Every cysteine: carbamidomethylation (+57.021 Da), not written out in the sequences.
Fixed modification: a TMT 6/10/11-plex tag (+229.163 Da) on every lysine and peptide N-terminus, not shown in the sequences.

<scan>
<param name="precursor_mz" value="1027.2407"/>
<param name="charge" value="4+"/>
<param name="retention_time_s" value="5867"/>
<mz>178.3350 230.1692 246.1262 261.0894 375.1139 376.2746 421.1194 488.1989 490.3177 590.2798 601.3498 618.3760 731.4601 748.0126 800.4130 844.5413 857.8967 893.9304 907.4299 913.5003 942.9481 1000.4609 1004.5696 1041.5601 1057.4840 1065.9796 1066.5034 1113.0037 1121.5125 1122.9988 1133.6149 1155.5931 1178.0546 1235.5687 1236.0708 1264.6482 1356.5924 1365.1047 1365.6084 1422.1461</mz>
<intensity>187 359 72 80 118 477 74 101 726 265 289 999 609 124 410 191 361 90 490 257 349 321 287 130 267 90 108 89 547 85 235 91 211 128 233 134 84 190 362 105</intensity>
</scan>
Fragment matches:
- y(1), 376.2746
- y(2), 490.3177
- y(3), 618.3760
- y(4), 731.4601
- y(5), 844.5413
- y(6), 1004.5696
- y(7), 1133.6149
- y(8), 1264.6482
- b(3), 590.2798
- b(5), 800.4130
- b(6), 913.5003
- b(7), 1041.5601
- b(8), 1155.5931
- b(12)^2, 857.8967
- b(13)^2, 907.4299
- b(14)^2, 942.9481
- b(15)^2, 1000.4609
- b(16)^2, 1057.4840
- b(17)^2, 1121.5125
- b(18)^2, 1178.0546
- b(19)^2, 1235.5687
- b(22)^2, 1365.1047
- y(3)-NH3, 601.3498
- b(17)-NH3^2, 1113.0037
- b(22)-NH3^2, 1356.5924
- ME internal, 261.0894
- DSGD internal, 375.1139
- MEC internal, 421.1194
- whole tag, 230.1692
- b(19)^2 M+1, 1236.0708
- b(22)^2 M+1, 1365.6084
Peptide: ACEPIIQNFCHDVADNQIDSGDLMECLIQNK
Conf.: 99%
Modifications: only the fixed ones
Matched intensity: 91%
Bond coverage: 22 of 30
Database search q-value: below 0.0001
Protein's organism: Homo sapiens

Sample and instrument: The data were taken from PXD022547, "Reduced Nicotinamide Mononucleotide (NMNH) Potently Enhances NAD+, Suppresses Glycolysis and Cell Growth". organism=Homo sapiens. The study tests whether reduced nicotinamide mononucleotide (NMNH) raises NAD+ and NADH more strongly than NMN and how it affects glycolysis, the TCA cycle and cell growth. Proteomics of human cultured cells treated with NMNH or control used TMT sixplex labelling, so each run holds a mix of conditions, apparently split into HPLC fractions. Conditions of this sample: material: cultured cells. The proteins underwent trypsin digestion. Precursors were fragmented using HCD; instrument: Orbitrap Fusion Lumos.